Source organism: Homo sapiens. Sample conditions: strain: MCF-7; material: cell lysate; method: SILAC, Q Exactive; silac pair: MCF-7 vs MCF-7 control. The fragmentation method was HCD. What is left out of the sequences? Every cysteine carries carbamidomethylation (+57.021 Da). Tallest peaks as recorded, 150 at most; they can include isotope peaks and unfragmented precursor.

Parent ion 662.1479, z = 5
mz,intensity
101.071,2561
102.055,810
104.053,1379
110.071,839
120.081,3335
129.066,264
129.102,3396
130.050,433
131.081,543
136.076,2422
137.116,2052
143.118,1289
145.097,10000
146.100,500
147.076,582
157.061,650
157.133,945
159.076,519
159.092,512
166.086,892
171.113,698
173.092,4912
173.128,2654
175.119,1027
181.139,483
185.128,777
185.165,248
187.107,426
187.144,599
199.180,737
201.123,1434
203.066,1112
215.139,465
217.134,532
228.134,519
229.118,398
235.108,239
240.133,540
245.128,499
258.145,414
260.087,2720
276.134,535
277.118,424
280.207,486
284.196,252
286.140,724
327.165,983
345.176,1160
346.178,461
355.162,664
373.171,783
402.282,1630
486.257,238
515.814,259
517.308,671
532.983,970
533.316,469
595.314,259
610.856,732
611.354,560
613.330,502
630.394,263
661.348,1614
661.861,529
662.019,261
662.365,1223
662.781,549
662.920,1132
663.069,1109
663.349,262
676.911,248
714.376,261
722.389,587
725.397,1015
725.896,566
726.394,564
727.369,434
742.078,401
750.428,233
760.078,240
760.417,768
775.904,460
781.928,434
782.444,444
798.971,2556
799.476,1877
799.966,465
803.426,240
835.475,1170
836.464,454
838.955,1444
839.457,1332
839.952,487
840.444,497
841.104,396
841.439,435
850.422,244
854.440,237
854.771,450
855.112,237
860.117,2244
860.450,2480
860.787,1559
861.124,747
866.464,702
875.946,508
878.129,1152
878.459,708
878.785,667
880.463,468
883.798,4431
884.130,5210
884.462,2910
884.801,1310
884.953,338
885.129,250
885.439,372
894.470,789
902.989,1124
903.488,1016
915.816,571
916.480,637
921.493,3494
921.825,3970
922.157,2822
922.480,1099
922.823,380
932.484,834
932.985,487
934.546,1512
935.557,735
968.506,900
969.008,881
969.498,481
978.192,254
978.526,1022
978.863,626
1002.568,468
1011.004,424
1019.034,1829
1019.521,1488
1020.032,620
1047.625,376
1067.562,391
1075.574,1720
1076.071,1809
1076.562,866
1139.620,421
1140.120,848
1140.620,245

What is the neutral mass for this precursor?
3305.703 Da. Working: subtract the proton mass 1.00728 from the m/z, then multiply by 5.

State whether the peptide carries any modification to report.
No, nothing to report.

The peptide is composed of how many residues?
30 residues long.

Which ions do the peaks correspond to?
imm Q 101.071, imm E 102.055, imm M 104.053, internal-AG 129.066, internal-AS-28 131.081, imm Y 136.076, internal-GL-28 143.118, a2 145.097, a2+i 146.100, internal-LA-28 157.133, internal-AS 159.076, internal-GL 171.113, b2 173.092, y1 175.119, internal-LA 185.128, internal-LT-28 187.144, internal-LD-28 201.123, internal-SD 203.066, internal-LT 215.139, internal-NL 228.134, internal-LD 229.118, internal-EK-18 240.133, internal-EK 258.145, internal-SDG 260.087, internal-GLL 284.196, internal-DGL 286.140, internal-LTM 346.178, internal-SDGL 373.171, y3 402.282, y4 517.308, y10^2 610.856, y10^2+i 611.354, y5 630.394, y12^2 725.397, y12^2+i 725.896, y12^2+2i 726.394, y19^3 760.078, y13^2 781.928, y14^2 838.955, y14^2+i 839.457, y14^2+2i 839.952, y21^3 841.104, y21^3+i 841.439, y22^3 860.117, y22^3+i 860.450, y22^3+2i 860.787, y22^3+3i 861.124, y23^3 883.798, y23^3+i 884.130, y23^3+2i 884.462, y23^3+3i 884.801, y15-17^2 894.470, y15^2 902.989, y15^2+i 903.488, y24^3 921.493, y24^3+i 921.825, y24^3+2i 922.157, y16^2 968.506, y16^2+i 969.008, y26^3 978.192, y17^2 1019.034, y18^2 1075.574, y18^2+i 1076.071, y19^2 1139.620, y19^2+i 1140.120, y19^2+2i 1140.620

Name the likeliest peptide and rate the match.
TASDGLLAGNEKLTMQNLNDRLASYLDKVR 0.99

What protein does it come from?
Keratin, type I cytoskeletal 19 (KRT19, P08727), residues 70 to 99.

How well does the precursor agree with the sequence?
The theoretical value, m/z 662.1480, yields a relative error of -0.2 ppm.

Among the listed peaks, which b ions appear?
b2.

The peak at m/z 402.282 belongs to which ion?
m/z 402.282 corresponds to y3, i.e. the last 3 residues (KVR), charge 1+.